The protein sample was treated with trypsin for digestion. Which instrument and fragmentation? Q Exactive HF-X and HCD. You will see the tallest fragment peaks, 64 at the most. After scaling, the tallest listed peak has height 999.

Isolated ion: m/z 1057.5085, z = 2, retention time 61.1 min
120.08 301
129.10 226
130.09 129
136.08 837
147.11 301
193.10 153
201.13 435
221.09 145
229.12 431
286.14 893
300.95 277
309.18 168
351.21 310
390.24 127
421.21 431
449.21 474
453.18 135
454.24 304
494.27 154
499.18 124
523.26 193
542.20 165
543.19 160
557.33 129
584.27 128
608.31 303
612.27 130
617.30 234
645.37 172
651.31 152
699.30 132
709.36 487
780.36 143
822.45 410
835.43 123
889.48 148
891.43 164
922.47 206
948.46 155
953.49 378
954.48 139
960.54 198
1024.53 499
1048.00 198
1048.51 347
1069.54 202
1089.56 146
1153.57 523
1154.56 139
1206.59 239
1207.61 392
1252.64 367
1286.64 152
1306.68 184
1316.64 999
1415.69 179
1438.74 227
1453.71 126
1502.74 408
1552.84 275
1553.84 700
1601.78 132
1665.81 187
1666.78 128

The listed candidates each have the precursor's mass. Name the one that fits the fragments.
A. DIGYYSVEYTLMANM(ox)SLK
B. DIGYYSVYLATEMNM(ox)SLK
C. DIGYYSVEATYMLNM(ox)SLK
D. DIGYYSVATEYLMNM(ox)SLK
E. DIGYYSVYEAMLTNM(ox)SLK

DIGYYSVYEAMLTNM(ox)SLK, option E. How many b and y ions match? 13 for A, 13 for B, 12 for C, 12 for D and 16 for E.

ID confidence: secure, 99%
Fragment ions: 1316.64 y11, 286.14 b3, 136.08 imm(Y), 1153.57 y10, 1024.53 y9, 709.36 y6, 449.21 b4, 201.13 a2, 229.12 b2, 421.21 a4, 822.45 y7, 1502.74 y13, 953.49 y8, 1252.64 y11-CH4SO, 1048.51 p-H2O++, 608.31 y5, 147.11 y1, 1438.74 y13-CH4SO, 129.10 y1-H2O, 960.54 y9-CH4SO, 1665.81 y14, 645.37 y6-CH4SO, 494.27 y4, 193.10 int GY-CO, 221.09 int GY, 780.36 b7-H2O, 699.30 b6, 612.27 b5, 130.09 y1-NH3